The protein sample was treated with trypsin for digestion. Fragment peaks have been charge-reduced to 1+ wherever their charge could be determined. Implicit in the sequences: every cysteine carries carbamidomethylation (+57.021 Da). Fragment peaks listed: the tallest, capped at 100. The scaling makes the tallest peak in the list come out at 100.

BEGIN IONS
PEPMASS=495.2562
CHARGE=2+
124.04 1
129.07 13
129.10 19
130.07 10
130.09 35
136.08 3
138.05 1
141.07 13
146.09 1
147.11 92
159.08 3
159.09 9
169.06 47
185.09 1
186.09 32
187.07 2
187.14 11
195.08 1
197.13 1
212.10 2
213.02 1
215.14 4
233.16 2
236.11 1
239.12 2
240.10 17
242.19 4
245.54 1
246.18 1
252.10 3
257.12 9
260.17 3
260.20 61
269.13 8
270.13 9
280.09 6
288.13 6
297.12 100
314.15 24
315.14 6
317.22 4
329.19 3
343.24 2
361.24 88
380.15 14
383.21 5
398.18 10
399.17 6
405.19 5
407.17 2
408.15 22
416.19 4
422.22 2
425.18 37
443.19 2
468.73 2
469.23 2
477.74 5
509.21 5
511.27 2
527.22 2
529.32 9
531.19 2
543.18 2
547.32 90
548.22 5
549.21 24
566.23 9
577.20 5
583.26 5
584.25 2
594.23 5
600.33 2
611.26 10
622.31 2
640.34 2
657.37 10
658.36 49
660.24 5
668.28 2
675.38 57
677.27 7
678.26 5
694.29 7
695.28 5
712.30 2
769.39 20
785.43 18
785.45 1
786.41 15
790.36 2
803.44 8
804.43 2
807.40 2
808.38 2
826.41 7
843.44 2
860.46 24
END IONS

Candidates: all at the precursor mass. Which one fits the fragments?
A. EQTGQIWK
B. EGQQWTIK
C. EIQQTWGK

B, namely EGQQWTIK.

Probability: 0.99
Peak labels: 129.10: y1-H2O; 130.09: y1-NH3; 147.11: y1; 159.08: a2; 159.09: W immonium; 169.06: b2-H2O; 186.09: GQ internal; 187.07: b2; 187.14: TI-CO internal; 197.13: TI-H2O internal; 215.14: TI internal; 242.19: y2-H2O; 257.12: QQ internal; 260.20: y2; 270.13: WT-H2O internal; 288.13: WT internal; 297.12: b3-H2O; 314.15: GQQ internal; 329.19: y5-H2O^2+; 343.24: y3-H2O; 361.24: y3; 398.18: QWT-H2O internal; 416.19: QWT internal; 422.22: y7-NH3^2+; 425.18: b4-H2O; 443.19: b4; 529.32: y4-H2O; 547.32: y4; 611.26: b5-H2O; 657.37: y5-H2O; 658.36: y5-NH3; 675.38: y5; 712.30: b6-H2O; 785.43: y6-H2O; 786.41: y6-NH3; 803.44: y6; 843.44: y7-NH3; 860.46: y7